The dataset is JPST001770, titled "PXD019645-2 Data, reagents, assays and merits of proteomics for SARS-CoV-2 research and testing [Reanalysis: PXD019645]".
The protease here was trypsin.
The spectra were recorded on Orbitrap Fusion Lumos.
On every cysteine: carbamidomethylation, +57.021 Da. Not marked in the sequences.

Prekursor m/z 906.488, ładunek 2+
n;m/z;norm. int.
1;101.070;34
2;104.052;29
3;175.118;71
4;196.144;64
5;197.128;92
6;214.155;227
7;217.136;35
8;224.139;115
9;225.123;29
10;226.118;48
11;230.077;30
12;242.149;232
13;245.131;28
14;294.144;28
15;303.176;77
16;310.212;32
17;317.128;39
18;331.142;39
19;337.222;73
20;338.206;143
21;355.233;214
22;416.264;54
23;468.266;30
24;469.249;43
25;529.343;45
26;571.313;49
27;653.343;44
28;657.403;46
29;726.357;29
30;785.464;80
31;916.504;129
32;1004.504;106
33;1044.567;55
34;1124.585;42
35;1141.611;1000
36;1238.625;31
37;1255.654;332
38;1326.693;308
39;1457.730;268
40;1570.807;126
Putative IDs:
1. QLIMANPQMQQLIQR [near certain]
Formula: C77H134N24O22S2; Explained intensity: 91%; Measured neutral mass: 1810.961 Da; Residues whose order the peaks leave open: Q1-L2
Matched peaks:
m/z 175.12: y1+
m/z 303.18: y2+
m/z 416.26: y3+
m/z 529.34: y4+
m/z 657.40: y5+
m/z 785.46: y6+
m/z 916.50: y7+
m/z 1044.57: y8+
m/z 1141.61: y9+
m/z 571.31: y9++
m/z 1255.65: y10+
m/z 1326.69: y11+
m/z 1457.73: y12+
m/z 1570.81: y13+
m/z 242.15: b2+
m/z 355.23: b3+
m/z 1124.59: y9-NH3+
m/z 1238.63: y10-NH3+
m/z 224.14: b2-H2O+
m/z 225.12: b2-NH3+
m/z 337.22: b3-H2O+
m/z 338.21: b3-NH3+
m/z 468.27: b4-H2O+
m/z 469.25: b4-NH3+
m/z 653.34: b6-H2O+
m/z 101.07: a1+
m/z 214.16: a2+
m/z 217.14: int. IM-CO
m/z 226.12: int. PQ
m/z 245.13: int. IM
m/z 317.13: int. MAN
m/z 726.36: int. PQMQQL
m/z 104.05: immonium M